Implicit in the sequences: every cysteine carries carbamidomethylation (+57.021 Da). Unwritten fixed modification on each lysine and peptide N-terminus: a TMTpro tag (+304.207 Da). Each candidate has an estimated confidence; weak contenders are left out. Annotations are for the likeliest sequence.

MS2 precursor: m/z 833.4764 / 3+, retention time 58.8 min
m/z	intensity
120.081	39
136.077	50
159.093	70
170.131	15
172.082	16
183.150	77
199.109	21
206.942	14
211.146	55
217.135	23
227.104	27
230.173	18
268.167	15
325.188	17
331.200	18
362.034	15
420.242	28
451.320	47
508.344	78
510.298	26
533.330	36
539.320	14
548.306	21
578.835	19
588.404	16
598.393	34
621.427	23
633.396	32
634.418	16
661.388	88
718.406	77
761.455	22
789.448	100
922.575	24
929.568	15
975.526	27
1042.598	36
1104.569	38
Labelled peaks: y1 +K (451.32); y2 +G (508.34); y3 +L (621.43); y6 +GPF (922.58); b1 +D (420.24); b2 +I (533.33); b3 +Q (661.39); b4 +Q (789.45); b5 +W (975.53); b6 +E (1104.57); a3 (633.40); a4 (761.46); internal PL-CO (183.15); internal PL (211.15); internal PLG (268.17); imm F (120.08); imm Y (136.08); imm W (159.09)
Proposed peptide: DIQQWEYVPLGPFLGK
Probability: 99%
Runners-up: n/a
PTMs: only the fixed ones
Formula: C107[13C]14H182N22[15N]4O30
Mass error: +8.3 ppm
Share of listed intensity explained: 65%
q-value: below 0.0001
Protein's organism: Mus musculus
Stretches of unproven order: Y7-L10, G11-F13

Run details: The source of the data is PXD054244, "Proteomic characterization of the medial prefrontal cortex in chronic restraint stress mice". The sample is from Mus musculus. Sample details: material: medial prefrontal cortex. The enzyme used for digestion was trypsin. Mass spectrometer used: Orbitrap Fusion Lumos.